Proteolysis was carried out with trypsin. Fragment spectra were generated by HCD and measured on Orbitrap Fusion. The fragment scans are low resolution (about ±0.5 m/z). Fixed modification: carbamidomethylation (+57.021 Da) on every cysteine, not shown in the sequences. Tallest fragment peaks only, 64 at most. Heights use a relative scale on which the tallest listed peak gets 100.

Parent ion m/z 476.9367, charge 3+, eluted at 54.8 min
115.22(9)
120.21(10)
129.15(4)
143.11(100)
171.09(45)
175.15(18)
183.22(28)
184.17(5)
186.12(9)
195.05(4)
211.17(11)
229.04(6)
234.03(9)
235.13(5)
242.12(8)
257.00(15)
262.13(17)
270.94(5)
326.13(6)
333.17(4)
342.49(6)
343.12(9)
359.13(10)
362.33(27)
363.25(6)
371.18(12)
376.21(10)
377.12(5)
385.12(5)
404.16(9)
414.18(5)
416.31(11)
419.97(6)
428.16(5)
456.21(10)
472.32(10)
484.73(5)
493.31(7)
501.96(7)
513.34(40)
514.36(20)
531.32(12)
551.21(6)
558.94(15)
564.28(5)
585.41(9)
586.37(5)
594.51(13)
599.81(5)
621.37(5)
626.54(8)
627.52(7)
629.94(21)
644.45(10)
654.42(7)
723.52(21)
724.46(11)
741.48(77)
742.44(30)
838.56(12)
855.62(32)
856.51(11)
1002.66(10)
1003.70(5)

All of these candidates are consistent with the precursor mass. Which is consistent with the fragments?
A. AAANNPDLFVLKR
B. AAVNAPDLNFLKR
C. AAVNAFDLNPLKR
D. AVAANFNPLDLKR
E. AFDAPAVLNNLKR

Answer: D, AVAANFNPLDLKR. b and y ions matched in the spectrum: 6 for A, 8 for B, 13 for C, 16 for D and 6 for E.

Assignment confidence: firm, 99%
Peak identities: F immonium (120.21), a2 (143.11), b2 (171.09), y1 (175.15), b3 (242.12), y6-H2O++ (362.33), y6++ (371.18), y3 (416.31), y8++ (501.96), y4-H2O (513.34), y4 (531.32), y9++ (558.94), y10-H2O++ (585.41), y10++ (594.51), y11++ (629.94), y5 (644.45), y6 (741.48), y6 13C (742.44), y7 (855.62), y7 13C (856.51), y8 (1002.66), y8 13C (1003.70)